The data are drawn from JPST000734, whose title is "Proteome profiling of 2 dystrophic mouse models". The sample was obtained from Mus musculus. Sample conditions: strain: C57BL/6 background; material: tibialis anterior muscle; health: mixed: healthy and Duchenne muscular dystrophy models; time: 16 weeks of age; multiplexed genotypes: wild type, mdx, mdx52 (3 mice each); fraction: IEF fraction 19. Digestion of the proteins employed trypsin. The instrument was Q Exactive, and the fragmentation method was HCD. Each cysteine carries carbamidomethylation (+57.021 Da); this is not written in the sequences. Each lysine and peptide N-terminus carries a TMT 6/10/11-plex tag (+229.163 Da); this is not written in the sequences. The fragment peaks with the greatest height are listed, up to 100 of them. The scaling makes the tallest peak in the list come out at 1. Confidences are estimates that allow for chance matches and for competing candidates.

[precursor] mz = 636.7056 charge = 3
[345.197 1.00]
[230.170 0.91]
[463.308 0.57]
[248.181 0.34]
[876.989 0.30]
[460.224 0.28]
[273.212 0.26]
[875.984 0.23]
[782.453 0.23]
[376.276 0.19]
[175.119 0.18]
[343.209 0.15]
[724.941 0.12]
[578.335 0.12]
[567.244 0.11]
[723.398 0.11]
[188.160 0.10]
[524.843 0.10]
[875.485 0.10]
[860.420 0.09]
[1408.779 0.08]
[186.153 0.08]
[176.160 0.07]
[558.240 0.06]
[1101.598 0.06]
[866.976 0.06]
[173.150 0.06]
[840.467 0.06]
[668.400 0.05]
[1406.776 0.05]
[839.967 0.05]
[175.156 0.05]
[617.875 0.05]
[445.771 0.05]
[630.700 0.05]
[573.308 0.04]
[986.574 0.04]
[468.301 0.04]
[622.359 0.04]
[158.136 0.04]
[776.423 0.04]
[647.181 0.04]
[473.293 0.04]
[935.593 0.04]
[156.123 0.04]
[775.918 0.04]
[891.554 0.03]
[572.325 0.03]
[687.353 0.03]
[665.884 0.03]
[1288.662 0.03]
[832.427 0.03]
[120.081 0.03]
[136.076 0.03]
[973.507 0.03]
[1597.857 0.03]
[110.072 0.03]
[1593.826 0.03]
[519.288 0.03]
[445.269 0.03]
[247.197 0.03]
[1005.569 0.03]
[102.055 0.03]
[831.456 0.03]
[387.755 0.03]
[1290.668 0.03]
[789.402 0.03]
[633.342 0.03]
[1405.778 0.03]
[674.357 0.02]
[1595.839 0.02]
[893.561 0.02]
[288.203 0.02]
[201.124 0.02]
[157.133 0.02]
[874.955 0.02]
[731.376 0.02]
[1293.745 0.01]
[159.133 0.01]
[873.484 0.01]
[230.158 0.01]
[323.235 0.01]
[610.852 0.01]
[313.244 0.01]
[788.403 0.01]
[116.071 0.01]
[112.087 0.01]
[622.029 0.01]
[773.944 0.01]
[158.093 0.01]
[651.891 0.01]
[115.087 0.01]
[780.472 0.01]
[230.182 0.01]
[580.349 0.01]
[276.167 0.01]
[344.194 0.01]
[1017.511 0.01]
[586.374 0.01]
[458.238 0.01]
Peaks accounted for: 376.276 (y1 +K) | 463.308 (y2 +S) | 578.335 (y3 +D) | 935.593 (y4 +K) | 468.301 (y4^2) | 524.843 (y5^2 +L) | 617.875 (y7^2 +GE) | 668.400 (y8^2 +T) | 724.941 (y9^2 +I) | 782.453 (y10^2 +D) | 345.197 (b1 +N[+0.9840]) | 460.224 (b2 +D) | 573.308 (b3 +I) | 674.357 (b4 +T) | 731.376 (b5 +G) | 860.420 (b6 +E) | 973.507 (b7 +L) | 665.884 (b8^2 +K) | 723.398 (b9^2 +D) | 773.944 (y10-17^2) | 832.427 (a6) | 630.700 (precursor-18^3) | 473.293 (int(KD)) | 586.374 (int(LKD)) | 102.055 (imm E) | 230.170 (tag ion)
Possible peptides:
#1 N[+0.9840]DITGELKDSK (90%)
Modified residues: deamidation on N1 | Elemental formula: C74[13C]12H145N16[15N]3O28 | Calculated mass: 1907.0820 Da | Error: +6.8 ppm | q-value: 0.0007 | Taxon: Mus musculus | Order taken from the database: none